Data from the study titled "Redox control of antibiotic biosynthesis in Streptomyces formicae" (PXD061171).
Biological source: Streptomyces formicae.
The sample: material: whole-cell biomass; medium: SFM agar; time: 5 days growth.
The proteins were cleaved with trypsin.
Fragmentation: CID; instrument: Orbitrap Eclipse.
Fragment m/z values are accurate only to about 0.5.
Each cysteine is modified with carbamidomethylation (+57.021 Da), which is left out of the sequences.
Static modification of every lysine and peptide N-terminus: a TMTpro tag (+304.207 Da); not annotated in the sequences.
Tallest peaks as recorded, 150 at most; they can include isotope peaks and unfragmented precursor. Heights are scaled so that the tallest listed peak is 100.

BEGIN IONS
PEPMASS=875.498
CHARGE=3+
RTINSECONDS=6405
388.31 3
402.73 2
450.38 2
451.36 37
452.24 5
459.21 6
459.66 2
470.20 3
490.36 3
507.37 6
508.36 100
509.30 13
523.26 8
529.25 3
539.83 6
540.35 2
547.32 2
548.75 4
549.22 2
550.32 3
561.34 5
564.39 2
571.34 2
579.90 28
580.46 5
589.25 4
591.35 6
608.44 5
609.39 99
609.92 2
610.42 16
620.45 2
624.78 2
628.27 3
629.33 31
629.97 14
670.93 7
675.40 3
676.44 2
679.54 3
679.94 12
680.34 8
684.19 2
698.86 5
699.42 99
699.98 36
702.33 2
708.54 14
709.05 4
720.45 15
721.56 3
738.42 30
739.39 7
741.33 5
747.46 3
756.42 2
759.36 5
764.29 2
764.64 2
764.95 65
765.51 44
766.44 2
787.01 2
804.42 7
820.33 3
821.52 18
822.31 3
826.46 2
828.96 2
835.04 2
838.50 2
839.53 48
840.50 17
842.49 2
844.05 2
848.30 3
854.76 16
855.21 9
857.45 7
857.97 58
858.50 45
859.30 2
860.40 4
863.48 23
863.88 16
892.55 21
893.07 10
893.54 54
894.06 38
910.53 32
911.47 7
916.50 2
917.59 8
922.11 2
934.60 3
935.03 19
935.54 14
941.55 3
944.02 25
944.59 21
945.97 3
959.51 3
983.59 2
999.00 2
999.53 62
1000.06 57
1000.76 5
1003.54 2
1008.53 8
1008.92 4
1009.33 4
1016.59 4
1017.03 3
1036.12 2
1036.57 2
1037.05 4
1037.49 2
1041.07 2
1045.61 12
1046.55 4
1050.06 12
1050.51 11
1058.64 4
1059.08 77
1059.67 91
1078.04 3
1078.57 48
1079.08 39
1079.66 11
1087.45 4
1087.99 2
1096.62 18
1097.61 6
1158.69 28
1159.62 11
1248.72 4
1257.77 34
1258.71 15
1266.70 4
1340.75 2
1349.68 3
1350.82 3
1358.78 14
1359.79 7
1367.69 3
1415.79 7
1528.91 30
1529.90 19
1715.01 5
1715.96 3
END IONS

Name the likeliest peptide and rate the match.
LEEQLQIVTGLWATETGK
Conf.: 99%

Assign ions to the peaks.
451.36 -> y1, 452.24 -> y1 13C, 490.36 -> y2-H2O, 508.36 -> y2, 509.30 -> y2 13C, 547.32 -> b2, 579.90 -> b7(2+), 591.35 -> y3-H2O, 609.39 -> y3, 679.94 -> b9(2+), 699.42 -> b10-H2O(2+), 708.54 -> b10(2+), 720.45 -> y4-H2O, 721.56 -> y4-H2O 13C, 738.42 -> y4, 739.39 -> y4 13C, 764.95 -> b11(2+), 804.42 -> b4, 821.52 -> y5-H2O, 839.53 -> y5, 840.50 -> y5 13C, 854.76 -> y13(2+), 857.97 -> b12(2+), 892.55 -> y6-H2O, 893.54 -> b13(2+), 910.53 -> y6, 911.47 -> y6 13C, 917.59 -> b5, 935.03 -> b14-H2O(2+), 944.02 -> b14(2+), 999.53 -> b15-H2O(2+), 1008.53 -> b15(2+), 1045.61 -> b6, 1046.55 -> b6 13C, 1050.06 -> b16-H2O(2+), 1059.08 -> b16(2+), 1078.57 -> b17-H2O(2+) or y7-H2O, 1096.62 -> y7, 1097.61 -> y7 13C, 1158.69 -> b7, 1159.62 -> b7 13C, 1257.77 -> b8, 1258.71 -> b8 13C, 1266.70 -> y9, 1340.75 -> b9-H2O, 1358.78 -> b9, 1359.79 -> b9 13C, 1367.69 -> y10, 1415.79 -> b10, 1528.91 -> b11, 1529.90 -> b11 13C, 1715.01 -> b12, 1715.96 -> b12 13C

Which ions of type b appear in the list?
b2, b4, b5, b6, b7, b8, b9, b10, b11, b12, b13, b14, b15 and b16.

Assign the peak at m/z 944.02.
m/z 944.02, ion b14(2+), the first 14 residues (LEEQLQIVTGLWAT), charge 2+.

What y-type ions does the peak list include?
y1, y2, y3, y4, y5, y6, y7, y9, y10 and y13.